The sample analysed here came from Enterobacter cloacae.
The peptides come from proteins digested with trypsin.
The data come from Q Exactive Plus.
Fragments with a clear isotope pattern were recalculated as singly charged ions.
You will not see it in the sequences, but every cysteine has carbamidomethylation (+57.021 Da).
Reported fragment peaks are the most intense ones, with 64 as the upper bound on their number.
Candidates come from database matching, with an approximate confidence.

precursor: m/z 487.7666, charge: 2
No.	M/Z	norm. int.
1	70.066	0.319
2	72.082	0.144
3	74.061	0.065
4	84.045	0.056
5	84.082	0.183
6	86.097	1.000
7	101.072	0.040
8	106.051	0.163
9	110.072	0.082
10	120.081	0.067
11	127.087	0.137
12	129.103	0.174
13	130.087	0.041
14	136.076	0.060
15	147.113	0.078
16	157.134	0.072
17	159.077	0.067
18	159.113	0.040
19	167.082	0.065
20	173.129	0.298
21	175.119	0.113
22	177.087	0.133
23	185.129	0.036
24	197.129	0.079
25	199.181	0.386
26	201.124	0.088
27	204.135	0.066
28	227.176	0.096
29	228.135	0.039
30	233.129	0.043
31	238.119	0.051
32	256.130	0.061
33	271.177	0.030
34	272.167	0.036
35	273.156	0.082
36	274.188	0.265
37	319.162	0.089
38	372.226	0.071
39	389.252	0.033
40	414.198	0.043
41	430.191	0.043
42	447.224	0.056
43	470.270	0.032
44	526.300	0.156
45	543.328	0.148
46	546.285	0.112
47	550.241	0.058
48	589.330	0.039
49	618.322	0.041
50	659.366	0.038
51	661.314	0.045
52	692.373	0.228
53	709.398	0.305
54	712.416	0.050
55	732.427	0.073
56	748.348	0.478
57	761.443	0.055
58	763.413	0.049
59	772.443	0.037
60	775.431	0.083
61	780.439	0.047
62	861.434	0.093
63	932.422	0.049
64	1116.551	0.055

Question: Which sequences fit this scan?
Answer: LLSDVQGDK - 0.90

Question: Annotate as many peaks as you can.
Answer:
72.082,imm V
84.045,imm Q-17
84.082,imm K-17
86.097,imm L/I
101.072,imm Q
129.103,y1-18
130.087,y1-17
147.113,y1
199.181,a2
227.176,b2
319.162,y3
430.191,y4-17
447.224,y4
546.285,y5
661.314,y6
748.348,y7
861.434,y8

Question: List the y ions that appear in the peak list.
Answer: y1, y3, y4, y5, y6, y7 and y8.

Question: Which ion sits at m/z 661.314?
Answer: You are looking at y6 at m/z 661.314, which corresponds to the last 6 residues (DVQGDK), charge 1+.